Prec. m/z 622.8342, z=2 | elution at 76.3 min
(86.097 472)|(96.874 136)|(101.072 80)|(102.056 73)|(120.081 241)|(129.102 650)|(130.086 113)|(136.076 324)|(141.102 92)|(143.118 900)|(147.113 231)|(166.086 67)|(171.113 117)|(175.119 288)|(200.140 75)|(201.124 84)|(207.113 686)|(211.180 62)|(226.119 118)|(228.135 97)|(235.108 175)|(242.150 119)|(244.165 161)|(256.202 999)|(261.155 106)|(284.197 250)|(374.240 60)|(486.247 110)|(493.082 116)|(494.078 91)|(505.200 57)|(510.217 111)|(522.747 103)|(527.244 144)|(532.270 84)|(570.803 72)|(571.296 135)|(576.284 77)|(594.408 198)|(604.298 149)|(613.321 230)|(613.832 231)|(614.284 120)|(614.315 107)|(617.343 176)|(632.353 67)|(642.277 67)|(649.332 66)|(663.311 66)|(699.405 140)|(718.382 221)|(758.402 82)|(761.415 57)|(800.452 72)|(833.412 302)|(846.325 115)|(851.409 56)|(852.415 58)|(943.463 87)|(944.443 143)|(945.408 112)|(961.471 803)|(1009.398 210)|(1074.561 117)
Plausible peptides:
#1 [+57.0215]-LLQDTGTVANR	70%
#2 none of these	30%
Observed mass: 1243.654 Da
Fragment matches:
(86.097 472) = imm(L/I)|(96.874 136) = unknown|(101.072 80) = imm(Q)|(102.056 73) = unknown|(120.081 241) = unknown|(129.102 650) = unknown|(130.086 113) = unknown|(136.076 324) = unknown|(141.102 92) = unknown|(143.118 900) = a1|(147.113 231) = unknown|(166.086 67) = unknown|(171.113 117) = b1|(175.119 288) = y1|(200.140 75) = unknown|(201.124 84) = int TV|(207.113 686) = unknown|(211.180 62) = unknown|(226.119 118) = unknown|(228.135 97) = unknown|(235.108 175) = unknown|(242.150 119) = int LQ|(244.165 161) = unknown|(256.202 999) = a2|(261.155 106) = unknown|(284.197 250) = b2|(374.240 60) = unknown|(486.247 110) = unknown|(493.082 116) = unknown|(494.078 91) = unknown|(505.200 57) = unknown|(510.217 111) = unknown|(522.747 103) = unknown|(527.244 144) = unknown|(532.270 84) = unknown|(570.803 72) = unknown|(571.296 135) = unknown|(576.284 77) = unknown|(594.408 198) = unknown|(604.298 149) = unknown|(613.321 230) = unknown|(613.832 231) = prec-H2O++|(614.284 120) = unknown|(614.315 107) = prec-NH3++|(617.343 176) = y6|(632.353 67) = unknown|(642.277 67) = unknown|(649.332 66) = unknown|(663.311 66) = unknown|(699.405 140) = unknown|(718.382 221) = y7|(758.402 82) = unknown|(761.415 57) = unknown|(800.452 72) = unknown|(833.412 302) = y8|(846.325 115) = unknown|(851.409 56) = unknown|(852.415 58) = unknown|(943.463 87) = y9-H2O|(944.443 143) = y9-NH3|(945.408 112) = unknown|(961.471 803) = y9|(1009.398 210) = unknown|(1074.561 117) = y10

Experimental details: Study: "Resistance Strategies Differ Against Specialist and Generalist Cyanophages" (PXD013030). Sample conditions: organism: Synechococcus; treatment: cyanophage infection. Protease for the digest: trypsin. Run on Q Exactive, fragmented with HCD.